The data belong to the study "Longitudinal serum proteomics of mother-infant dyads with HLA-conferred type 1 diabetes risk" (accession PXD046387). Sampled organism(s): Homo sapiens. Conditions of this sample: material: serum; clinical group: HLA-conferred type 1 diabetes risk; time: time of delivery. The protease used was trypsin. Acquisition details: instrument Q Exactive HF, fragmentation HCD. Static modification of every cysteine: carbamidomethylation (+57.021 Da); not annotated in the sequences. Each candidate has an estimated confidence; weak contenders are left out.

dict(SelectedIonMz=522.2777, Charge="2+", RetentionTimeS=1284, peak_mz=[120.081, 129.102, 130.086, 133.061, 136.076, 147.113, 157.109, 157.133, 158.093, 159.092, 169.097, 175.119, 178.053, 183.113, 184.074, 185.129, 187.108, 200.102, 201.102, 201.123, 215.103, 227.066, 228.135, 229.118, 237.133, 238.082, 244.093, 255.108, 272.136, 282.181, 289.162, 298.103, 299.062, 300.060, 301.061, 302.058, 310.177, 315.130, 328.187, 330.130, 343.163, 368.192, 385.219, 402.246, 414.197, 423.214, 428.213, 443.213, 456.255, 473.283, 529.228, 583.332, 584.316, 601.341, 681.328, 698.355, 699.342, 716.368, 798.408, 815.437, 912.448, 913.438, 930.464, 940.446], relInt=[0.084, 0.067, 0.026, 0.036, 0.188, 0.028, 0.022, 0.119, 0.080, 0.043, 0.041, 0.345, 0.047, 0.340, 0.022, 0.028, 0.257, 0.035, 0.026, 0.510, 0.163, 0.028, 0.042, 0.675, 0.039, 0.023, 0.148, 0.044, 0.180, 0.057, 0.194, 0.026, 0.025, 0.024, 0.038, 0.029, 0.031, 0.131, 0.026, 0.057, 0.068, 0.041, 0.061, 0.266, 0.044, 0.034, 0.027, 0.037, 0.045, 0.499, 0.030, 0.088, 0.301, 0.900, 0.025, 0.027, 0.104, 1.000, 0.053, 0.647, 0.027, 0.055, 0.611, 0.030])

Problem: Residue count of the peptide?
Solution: Number of residues: 9.

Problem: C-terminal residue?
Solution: R = arginine.

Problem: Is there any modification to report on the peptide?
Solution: No, nothing to report.

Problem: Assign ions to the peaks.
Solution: 175.119 (y1), 289.162 (y2), 402.246 (y3), 473.283 (y4), 601.341 (y5), 716.368 (y6), 815.437 (y7), 930.464 (y8), 229.118 (b2), 328.187 (b3), 443.213 (b4), 157.109 (y1-H2O), 158.093 (y1-NH3), 272.136 (y2-NH3), 385.219 (y3-NH3), 456.255 (y4-NH3), 584.316 (y5-NH3), 698.355 (y6-H2O), 699.342 (y6-NH3), 798.408 (y7-NH3), 912.448 (y8-H2O), 913.438 (y8-NH3), 310.177 (b3-H2O), 201.123 (a2), 157.133 (AL-CO internal), 185.129 (AL internal), 187.108 (DV-CO internal), 200.102 (QA internal), 215.103 (DV internal), 228.135 (LN internal), 244.093 (DQ internal), 315.130 (DQA internal), 330.130 (DVD internal), 343.163 (VDQ internal), 414.197 (VDQA internal), 428.213 (DQAL internal)

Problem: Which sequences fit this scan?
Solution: LDVDQALNR
Posterior probability: 99%